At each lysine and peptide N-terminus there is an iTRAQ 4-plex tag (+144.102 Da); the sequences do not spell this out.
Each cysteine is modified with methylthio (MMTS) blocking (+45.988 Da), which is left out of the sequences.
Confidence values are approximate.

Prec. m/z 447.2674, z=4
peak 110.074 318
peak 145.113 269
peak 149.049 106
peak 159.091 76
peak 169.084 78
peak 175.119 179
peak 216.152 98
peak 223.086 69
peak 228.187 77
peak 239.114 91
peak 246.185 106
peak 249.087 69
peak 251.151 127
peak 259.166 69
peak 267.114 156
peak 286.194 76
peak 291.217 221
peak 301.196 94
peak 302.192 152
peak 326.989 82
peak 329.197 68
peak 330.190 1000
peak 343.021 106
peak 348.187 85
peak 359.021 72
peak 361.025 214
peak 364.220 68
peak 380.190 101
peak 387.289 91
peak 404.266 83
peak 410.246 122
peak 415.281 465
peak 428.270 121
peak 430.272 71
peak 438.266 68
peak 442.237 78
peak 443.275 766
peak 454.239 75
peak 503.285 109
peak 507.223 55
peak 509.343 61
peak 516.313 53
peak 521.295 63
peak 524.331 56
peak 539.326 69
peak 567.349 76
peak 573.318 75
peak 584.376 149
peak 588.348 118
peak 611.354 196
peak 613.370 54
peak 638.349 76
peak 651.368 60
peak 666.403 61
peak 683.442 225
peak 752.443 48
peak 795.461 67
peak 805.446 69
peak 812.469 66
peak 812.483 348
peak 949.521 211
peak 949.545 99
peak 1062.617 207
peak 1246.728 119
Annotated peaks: 110.074 [immonium H], 175.119 [y1], 251.151 [internal-LH], 302.192 [a3], 330.190 [b3], 380.190 [internal-LHE], 415.281 [a4], 443.275 [b4], 567.349 [y3-17], 584.376 [y3], 611.354 [b6], 683.442 [y4], 795.461 [y5-17], 812.483 [y5], 949.545 [y6], 1062.617 [y7], 1246.728 [y9]
Putative peptide: AGGIPAILHEVHKR, 99%
Modifications: only the fixed ones
Elemental formula: C75[13C]6H136N24[15N]2O19
Mass error: -11.9 ppm
Explained intensity: 51%
Cleavages seen: 10 of 13
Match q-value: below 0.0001
From protein: Dihydroxy-acid dehydratase (ilvD, A0A2W1KKA0)
Protein positions: 320-333
Neutral mass: 1785.040 Da
Residues whose order the peaks leave open: A1-G3, H12-K13

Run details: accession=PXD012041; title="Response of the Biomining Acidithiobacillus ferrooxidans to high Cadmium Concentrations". The material is from Acidithiobacillus ferrooxidans ATCC 53993. Sample details: strain: ATCC 53993; material: cells; itraq mix: control (114), adapted to 100 mM CdSO4 (115), 60 min shock in 75 mM CdSO4 (116). Digest: trypsin. Instrument = TripleTOF 5600.